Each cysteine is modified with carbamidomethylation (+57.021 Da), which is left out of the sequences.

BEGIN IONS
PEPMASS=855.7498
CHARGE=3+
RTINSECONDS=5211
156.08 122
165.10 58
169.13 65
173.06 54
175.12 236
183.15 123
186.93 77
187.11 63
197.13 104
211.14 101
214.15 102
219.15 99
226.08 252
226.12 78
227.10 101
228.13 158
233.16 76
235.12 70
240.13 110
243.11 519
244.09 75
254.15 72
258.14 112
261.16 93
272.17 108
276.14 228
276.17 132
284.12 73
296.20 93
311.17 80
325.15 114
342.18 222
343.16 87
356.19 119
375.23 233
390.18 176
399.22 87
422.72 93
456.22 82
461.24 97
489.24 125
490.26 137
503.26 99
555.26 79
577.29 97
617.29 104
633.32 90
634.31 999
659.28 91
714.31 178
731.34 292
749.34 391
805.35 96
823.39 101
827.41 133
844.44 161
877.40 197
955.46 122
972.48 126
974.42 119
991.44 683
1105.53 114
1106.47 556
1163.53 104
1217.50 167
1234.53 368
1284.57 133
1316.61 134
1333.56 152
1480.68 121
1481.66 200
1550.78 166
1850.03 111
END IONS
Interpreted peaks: {"175.12": "y1", "276.17": "y2", "375.23": "y3", "490.26": "y4", "577.29": "y5", "634.31": "y6", "749.34": "y7", "877.40": "y8", "991.44": "y9", "1106.47": "y10", "1234.53": "y11", "1480.68": "y13", "276.14": "b2", "390.18": "b3", "489.24": "b4", "617.29": "b5", "731.34": "b6", "844.44": "b7", "972.48": "b8", "974.42": "y9-NH3", "1217.50": "y11-NH3", "714.31": "b6-NH3", "827.41": "b7-NH3", "955.46": "b8-NH3", "173.06": "int DG", "228.13": "int VQ", "233.16": "int IF-CO", "243.11": "int QN", "244.09": "int QD", "261.16": "int IF", "342.18": "int QNV", "343.16": "int VQD", "356.19": "int QNI", "456.22": "int NVQN"}
Proposed peptide: FQNVQNIQIFVQDNQDGSDVTR, probability 99%
Modifications: none; Monoisotopic mass: 2564.2255 Da; Error: +0.8 ppm; Intensity explained: 65%; Source protein: PITH domain-containing protein (g.15831, A0A1B6H2V4); Order not fixed by the main ion series: F1-Q2, F10-V11

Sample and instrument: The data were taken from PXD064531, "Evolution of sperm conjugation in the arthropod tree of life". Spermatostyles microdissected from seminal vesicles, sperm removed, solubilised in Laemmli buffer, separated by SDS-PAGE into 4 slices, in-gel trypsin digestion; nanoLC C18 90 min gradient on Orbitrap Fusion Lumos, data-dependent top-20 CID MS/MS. The peptides result from digestion with trypsin. Tandem mass spectra were obtained on Orbitrap Fusion Lumos.